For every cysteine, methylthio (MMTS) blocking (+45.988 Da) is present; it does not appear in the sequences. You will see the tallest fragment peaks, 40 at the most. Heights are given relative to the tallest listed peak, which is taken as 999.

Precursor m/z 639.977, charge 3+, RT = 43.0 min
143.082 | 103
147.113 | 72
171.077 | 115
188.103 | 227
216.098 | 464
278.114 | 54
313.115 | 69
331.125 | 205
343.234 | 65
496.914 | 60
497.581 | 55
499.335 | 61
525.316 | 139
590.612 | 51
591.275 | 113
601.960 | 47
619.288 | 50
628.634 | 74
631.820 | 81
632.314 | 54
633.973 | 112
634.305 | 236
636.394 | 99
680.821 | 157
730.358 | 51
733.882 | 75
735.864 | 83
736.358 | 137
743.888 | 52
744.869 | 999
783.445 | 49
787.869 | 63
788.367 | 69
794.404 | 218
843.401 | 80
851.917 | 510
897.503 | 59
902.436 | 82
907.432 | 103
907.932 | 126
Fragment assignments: 147.113 = y1 +K, 343.234 = y3 +PV, 499.335 = y4 +R, 636.394 = y5 +H, 897.503 = y7 +NF, 744.869 = y12^2+, 794.404 = y13^2+ +V, 851.917 = y14^2+ +D, 902.436 = y15^2+ +T, 601.960 = y15^3+, 216.098 = b2 +NT, 331.125 = b3 +D, 735.864 = y12-H2O^2+, 736.358 = y12-NH3^2+, 843.401 = y14-NH3^2+, 313.115 = b3-H2O, 188.103 = a2, 633.973 = prec-H2O^3+, 634.305 = prec-NH3^3+
Best match: NTDVPESQQNFHRPVK plus a sodium ion in place of a proton (+21.982 Da), site not determined
Confidence: 90%
From protein: PHD finger protein 3 (PHF3, Q92576)
Protein positions: 531-546
Protein's organism: Homo sapiens
Observed mass: 1916.909 Da

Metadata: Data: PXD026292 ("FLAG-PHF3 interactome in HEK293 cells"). Sample species: Homo sapiens. Recorded for this sample: strain: HEK293T; material: cells (anti-FLAG immunoprecipitate); time: 48 h after transfection. Proteolytic enzyme: trypsin. Instrument and fragmentation method: Q Exactive, HCD.